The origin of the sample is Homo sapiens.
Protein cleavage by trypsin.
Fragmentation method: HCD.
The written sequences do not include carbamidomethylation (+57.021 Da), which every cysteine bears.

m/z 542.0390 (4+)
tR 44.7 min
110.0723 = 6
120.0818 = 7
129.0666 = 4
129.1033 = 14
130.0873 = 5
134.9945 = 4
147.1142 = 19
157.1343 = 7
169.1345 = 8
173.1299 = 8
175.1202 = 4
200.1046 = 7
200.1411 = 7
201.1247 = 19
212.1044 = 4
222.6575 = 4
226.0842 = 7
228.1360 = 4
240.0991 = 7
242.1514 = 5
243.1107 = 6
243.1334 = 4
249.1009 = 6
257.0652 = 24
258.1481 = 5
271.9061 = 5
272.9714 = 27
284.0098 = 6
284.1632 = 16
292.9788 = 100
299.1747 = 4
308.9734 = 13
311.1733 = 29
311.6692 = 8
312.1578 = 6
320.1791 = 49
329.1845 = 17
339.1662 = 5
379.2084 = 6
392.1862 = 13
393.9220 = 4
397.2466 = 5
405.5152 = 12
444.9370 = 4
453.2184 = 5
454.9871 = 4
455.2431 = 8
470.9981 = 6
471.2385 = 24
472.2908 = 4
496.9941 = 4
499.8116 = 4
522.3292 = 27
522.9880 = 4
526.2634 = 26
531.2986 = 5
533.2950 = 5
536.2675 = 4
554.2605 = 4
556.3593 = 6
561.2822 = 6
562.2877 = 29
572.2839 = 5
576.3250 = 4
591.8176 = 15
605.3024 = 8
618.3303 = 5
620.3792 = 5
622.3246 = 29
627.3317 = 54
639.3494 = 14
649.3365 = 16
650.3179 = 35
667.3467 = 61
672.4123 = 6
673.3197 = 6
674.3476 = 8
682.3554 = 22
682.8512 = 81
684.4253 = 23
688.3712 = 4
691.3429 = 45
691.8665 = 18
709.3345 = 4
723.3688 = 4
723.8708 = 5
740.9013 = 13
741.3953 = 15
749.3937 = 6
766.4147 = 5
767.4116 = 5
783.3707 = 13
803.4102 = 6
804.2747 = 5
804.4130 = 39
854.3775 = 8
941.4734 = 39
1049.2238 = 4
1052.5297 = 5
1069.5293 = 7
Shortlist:
1. QNLDTIVQAIQHIEGTQEK | near certain
Chemical formula: C92H153N27O33; Calculated mass: 2164.1124 Da; Bond coverage: 9 of 18; Organism: Homo sapiens; Precursor neutral mass: 2164.127 Da; Stretches of unproven order: Q1-N2, L3-I6, V7-Q8, I13-E14, G15-E18
Ions assigned: 682.8512 (y_12-NH3++), 667.3467 (b_6-H2O), 627.3317 (y_11++), 941.4734 (y_8), 804.4130 (y_7), 562.2877 (y_5), 526.2634 (y_9-H2O++), 471.2385 (y_8++), 682.3554 (y_12-H2O++), 147.1142 (y_1), 591.8176 (y_10++), 129.1033 (y_1-H2O), 740.9013 (y_13++), 226.0842 (b_2-NH3), 1069.5293 (y_9), 379.2084 (int IQH), 243.1107 (b_2), 673.3197 (y_6-H2O), 110.0723 (H immonium), 130.0873 (y_1-NH3), 767.4116 (b_7-NH3), 766.4147 (b_7-H2O), 453.2184 (b_4-H2O), 339.1662 (b_3-NH3), 618.3303 (y_11-H2O++), 258.1481 (y_2-H2O), 554.2605 (b_5-H2O), 299.1747 (int VQA)